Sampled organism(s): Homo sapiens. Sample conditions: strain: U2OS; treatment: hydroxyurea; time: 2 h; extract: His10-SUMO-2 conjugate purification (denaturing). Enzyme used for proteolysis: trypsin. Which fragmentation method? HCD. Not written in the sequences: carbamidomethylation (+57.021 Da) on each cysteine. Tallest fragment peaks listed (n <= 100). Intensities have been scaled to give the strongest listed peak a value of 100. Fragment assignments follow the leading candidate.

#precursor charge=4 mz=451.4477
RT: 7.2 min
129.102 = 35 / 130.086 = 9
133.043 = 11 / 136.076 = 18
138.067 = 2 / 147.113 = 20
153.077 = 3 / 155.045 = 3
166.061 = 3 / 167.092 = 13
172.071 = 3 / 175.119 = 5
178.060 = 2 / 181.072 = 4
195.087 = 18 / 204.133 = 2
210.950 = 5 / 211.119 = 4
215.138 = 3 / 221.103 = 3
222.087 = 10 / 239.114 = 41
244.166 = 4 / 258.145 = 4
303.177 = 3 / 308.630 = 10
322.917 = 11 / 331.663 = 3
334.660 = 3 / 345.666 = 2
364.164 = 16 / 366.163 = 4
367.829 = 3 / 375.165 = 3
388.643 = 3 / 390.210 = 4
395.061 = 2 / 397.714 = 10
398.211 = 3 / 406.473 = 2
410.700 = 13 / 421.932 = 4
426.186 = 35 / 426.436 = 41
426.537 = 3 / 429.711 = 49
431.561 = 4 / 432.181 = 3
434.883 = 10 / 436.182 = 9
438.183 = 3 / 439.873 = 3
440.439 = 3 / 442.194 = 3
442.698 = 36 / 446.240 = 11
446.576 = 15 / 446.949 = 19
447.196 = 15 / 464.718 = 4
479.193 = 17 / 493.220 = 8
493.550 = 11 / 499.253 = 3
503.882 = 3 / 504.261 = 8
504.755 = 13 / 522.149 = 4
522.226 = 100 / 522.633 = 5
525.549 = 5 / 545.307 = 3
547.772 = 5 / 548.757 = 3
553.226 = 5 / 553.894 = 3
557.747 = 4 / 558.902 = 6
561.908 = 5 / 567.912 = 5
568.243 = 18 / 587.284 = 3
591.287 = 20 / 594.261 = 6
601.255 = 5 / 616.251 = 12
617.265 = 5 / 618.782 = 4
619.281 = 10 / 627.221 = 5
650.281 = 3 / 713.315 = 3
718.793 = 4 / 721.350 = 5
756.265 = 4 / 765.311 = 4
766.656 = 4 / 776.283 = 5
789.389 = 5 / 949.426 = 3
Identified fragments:
- y1 +K, 147.113
- y2 +G, 204.133
- y3 +C, 364.164
- y4 +D, 479.193
- y5 +H, 616.251
- y5^2, 308.630
- y6 +C, 776.283
- y6^2, 388.643
- y7^2 +V, 438.183
- y9^2 +PY, 568.243
- y12^3 +GER, 493.220
- y13^3 +S, 522.226
- y14^3 +H, 567.912
- y14^4, 426.186
- b2 +TH, 239.114
- b6^2, 334.660
- b8^2 +PY, 464.718
- b10^2 +VC, 594.261
- b11^3 +H, 442.194
- y1-H2O, 129.102
- y1-NH3, 130.086
- b2-H2O, 221.103
- a2, 211.119
- prec-H2O^4, 446.949
- prec-NH3^4, 447.196
- imm(C(cam)), 133.043
- imm(Y), 136.076
- y14^4 iso1, 426.436
Candidates, best first:
1. THSGERPYVCHDCGK | 99%
Modifications: only the fixed ones
From protein: Zinc finger protein 12 (ZNF12, P17014)
Precursor neutral mass: 1801.762 Da
Stretches of unproven order: G4-R6, P7-Y8